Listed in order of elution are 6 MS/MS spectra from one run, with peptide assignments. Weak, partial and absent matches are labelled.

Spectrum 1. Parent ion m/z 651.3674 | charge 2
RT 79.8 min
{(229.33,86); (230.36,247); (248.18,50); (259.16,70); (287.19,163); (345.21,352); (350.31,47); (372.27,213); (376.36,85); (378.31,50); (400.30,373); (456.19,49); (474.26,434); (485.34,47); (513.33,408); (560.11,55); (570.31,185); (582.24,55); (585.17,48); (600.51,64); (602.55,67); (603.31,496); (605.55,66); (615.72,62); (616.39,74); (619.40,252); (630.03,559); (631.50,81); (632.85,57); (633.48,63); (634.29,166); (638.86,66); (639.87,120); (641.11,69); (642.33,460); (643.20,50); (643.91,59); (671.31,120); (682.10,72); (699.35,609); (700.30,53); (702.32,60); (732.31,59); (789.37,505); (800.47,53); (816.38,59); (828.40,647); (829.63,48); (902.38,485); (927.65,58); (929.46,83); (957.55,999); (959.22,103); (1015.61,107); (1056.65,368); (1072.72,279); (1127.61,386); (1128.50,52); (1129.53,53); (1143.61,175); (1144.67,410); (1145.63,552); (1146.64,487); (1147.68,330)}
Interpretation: (tmt)-GLLGEEEVAR
Match probability: 0.99
Monoisotopic mass: 1300.7190 Da | Protein: Cytidylyltransferase domain protein (PAPYR_1128, A0ABQ8UXI2)
Interpreted peaks: 259.16 [a1], 287.19 [b1], 345.21 [y3], 372.27 [a2], 400.30 [b2], 456.19 [y4-H2O], 474.26 [y4], 485.34 [a3], 513.33 [b3], 570.31 [b4], 603.31 [y5], 642.33 [p-H2O 2+], 699.35 [b5], 700.30 [b5 13C], 732.31 [y6], 789.37 [y7], 800.47 [a6], 828.40 [b6], 902.38 [y8], 929.46 [a7], 957.55 [b7], 1015.61 [y9], 1056.65 [b8], 1127.61 [b9], 1128.50 [b9 13C]

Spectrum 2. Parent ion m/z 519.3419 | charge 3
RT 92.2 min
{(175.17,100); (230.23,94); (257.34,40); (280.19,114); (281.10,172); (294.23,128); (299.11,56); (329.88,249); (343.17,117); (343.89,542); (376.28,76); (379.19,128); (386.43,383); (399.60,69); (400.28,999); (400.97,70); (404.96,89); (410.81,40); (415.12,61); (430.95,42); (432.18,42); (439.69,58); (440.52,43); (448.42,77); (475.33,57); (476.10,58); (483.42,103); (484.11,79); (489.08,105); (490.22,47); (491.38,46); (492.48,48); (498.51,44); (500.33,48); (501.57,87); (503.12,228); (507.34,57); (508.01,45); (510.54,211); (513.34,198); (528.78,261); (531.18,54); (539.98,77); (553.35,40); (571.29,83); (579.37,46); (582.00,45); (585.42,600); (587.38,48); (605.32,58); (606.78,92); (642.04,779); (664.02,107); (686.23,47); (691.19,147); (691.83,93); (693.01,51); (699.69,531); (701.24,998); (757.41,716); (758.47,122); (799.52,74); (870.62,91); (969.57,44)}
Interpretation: (tmt)-K(tmt)VLPC(cam)IIVR
Match probability: 0.99
Monoisotopic mass: 1555.0049 Da | Protein: 60S ribosomal protein L23 (PAPYR_3987, A0ABQ8UN69)
Interpreted peaks: 175.17 [y1], 294.23 [b1 2+], 343.89 [b2 2+], 379.19 [y6 2+], 400.28 [b3 2+], 500.33 [y4], 513.34 [p-H2O 3+], 528.78 [b5 2+], 585.42 [b6 2+], 587.38 [b1], 642.04 [b7 2+], 691.83 [b8 2+], 757.41 [y6], 758.47 [y6 13C], 799.52 [b3], 870.62 [y7], 969.57 [y8]

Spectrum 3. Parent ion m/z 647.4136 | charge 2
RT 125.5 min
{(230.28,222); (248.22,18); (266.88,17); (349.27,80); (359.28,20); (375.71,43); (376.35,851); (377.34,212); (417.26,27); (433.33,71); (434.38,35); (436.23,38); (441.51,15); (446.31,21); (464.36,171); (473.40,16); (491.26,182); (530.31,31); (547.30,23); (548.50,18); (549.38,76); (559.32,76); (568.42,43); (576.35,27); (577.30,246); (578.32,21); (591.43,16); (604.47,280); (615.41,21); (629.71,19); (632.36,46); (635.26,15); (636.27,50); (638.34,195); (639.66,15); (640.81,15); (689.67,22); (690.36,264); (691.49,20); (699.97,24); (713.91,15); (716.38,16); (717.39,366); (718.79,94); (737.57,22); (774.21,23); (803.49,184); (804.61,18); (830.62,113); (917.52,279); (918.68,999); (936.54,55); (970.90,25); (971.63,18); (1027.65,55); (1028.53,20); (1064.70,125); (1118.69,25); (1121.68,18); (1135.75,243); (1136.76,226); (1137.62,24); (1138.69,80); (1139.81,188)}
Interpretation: (tmt)-FSLLLDK(tmt)
Match probability: 0.60
Could also be: (tmt)-FSILLDK(tmt) (confidence 0.35)
Interpreted peaks for the leading candidate: 349.27 [a1], 376.35 [y1], 436.23 [a2], 446.31 [b2-H2O], 464.36 [b2], 491.26 [y2], 549.38 [a3], 559.32 [b3-H2O], 577.30 [b3], 578.32 [b3 13C], 604.47 [y3], 638.34 [p-H2O 2+], 690.36 [b4], 691.49 [b4 13C], 717.39 [y4], 803.49 [b5], 804.61 [b5 13C], 830.62 [y5], 917.52 [y6], 918.68 [b6]

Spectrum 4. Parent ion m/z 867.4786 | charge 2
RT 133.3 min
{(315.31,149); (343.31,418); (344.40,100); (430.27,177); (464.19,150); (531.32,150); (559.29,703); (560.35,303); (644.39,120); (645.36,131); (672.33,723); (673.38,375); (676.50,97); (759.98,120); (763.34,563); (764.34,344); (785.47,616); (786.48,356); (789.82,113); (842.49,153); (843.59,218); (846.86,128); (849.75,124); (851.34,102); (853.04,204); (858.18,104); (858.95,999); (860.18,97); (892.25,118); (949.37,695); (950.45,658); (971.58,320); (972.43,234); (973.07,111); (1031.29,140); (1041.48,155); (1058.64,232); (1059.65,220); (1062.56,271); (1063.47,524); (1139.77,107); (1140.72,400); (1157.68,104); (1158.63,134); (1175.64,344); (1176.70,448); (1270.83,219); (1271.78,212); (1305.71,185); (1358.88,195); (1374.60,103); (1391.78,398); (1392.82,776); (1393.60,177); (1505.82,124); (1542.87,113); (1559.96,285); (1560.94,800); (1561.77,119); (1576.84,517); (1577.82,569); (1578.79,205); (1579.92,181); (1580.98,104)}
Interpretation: (tmt)-LSELLGESVLSSDR
Match probability: 0.99
Monoisotopic mass: 1732.9410 Da | Protein: Penicillin acylase 2 (PAPYR_10525, A0ABQ8UCX8)
Interpreted peaks: 315.31 [a1], 343.31 [b1], 430.27 [b2], 464.19 [y4], 531.32 [a3], 559.29 [b3], 560.35 [b3 13C], 644.39 [a4], 672.33 [b4], 673.38 [b4 13C], 676.50 [y6], 763.34 [y7], 764.34 [y7 13C], 785.47 [b5], 786.48 [b5 13C], 842.49 [b6], 892.25 [y8], 949.37 [y9], 971.58 [b7], 972.43 [b7 13C], 1058.64 [b8], 1062.56 [y10], 1139.77 [b9-H2O], 1157.68 [b9], 1158.63 [y11-NH3], 1175.64 [y11], 1270.83 [b10], 1271.78 [b10 13C], 1374.60 [y13-NH3], 1391.78 [y13], 1559.96 [b13]

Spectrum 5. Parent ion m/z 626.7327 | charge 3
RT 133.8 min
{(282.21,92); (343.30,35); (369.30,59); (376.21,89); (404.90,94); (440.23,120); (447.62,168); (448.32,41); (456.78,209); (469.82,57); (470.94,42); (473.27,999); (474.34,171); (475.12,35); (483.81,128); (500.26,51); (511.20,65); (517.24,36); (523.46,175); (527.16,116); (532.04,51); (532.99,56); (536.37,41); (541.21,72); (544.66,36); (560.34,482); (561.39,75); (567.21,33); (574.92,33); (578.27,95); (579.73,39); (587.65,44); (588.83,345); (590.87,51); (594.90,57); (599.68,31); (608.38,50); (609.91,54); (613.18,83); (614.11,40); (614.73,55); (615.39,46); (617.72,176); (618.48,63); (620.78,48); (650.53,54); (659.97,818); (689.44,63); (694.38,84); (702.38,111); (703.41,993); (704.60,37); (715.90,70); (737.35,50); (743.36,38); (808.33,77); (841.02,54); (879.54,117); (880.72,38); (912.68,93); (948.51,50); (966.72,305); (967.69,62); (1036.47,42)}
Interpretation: (tmt)-LLAPLAASPLAASPK(tmt)
Match probability: 0.99
Monoisotopic mass: 1877.1756 Da | Protein: F-box domain-containing protein (PAPYR_7012, A0ABQ8UJS4)
Interpreted peaks: 343.30 [b1], 376.21 [y1], 404.90 [b6 2+], 440.23 [b7 2+], 456.78 [y7 2+], 473.27 [y2], 474.34 [y2 13C], 483.81 [b8 2+], 500.26 [y8 2+], 523.46 [b9-H2O 2+], 527.16 [b3 or y9-H2O 2+], 560.34 [y3], 561.39 [y3 13C], 588.83 [b10 2+], 659.97 [b12 2+], 694.38 [b13-H2O 2+], 702.38 [y5], 703.41 [b13 2+], 737.35 [b5], 879.54 [b7], 880.72 [b7 13C], 912.68 [y7], 966.72 [b8], 967.69 [b8 13C]

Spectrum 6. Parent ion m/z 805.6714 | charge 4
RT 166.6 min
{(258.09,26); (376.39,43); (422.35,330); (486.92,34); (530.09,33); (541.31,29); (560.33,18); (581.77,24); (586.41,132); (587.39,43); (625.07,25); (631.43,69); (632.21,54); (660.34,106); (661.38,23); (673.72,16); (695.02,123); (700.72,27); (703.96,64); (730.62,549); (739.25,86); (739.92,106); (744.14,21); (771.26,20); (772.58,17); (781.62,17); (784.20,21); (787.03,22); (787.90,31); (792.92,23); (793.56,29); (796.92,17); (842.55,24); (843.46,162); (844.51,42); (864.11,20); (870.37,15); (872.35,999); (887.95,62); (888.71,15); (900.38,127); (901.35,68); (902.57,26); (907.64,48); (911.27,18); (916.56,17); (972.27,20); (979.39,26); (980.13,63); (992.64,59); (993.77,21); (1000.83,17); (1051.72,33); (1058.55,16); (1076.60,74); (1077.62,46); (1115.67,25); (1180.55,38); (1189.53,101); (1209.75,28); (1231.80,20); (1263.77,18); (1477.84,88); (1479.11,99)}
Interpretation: (tmt)-VIVWDSFWGSAPPAEQTFEPC(cam)PLK(tmt)
Match probability: 0.98
Monoisotopic mass: 3218.6516 Da | Protein: Fucosyltransferase (PAPYR_7480, A0ABQ8UEJ2)
Interpreted peaks: 376.39 [y1], 422.35 [y5 2+], 486.92 [y6 2+], 541.31 [b3], 586.41 [y3], 587.39 [y3 13C], 660.34 [b9 2+], 739.25 [y10 2+ or b11 2+], 787.90 [b12 2+], 842.55 [b5], 843.46 [y5], 844.51 [y5 13C], 872.35 [y13 2+ or b14 2+], 907.64 [y14 2+], 1076.60 [b7], 1077.62 [b7 13C], 1115.67 [b18-H2O 2+], 1189.53 [y19 2+ or b19 2+], 1477.84 [b11 or y10]

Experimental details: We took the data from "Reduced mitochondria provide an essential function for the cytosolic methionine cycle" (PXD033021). Sample source (organism): Paratrimastix pyriformis. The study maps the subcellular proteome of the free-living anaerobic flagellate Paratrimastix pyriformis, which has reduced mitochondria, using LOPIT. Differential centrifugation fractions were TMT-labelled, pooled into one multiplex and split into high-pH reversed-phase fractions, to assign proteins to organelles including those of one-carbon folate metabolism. Experimental condition: material: cells; tmt channels: differential centrifugation subcellular fractions (LOPIT). Protein cleavage by trypsin. MS instrument: Orbitrap Fusion | fragmentation: CID. MS2 resolution: low (0.5 m/z tolerance).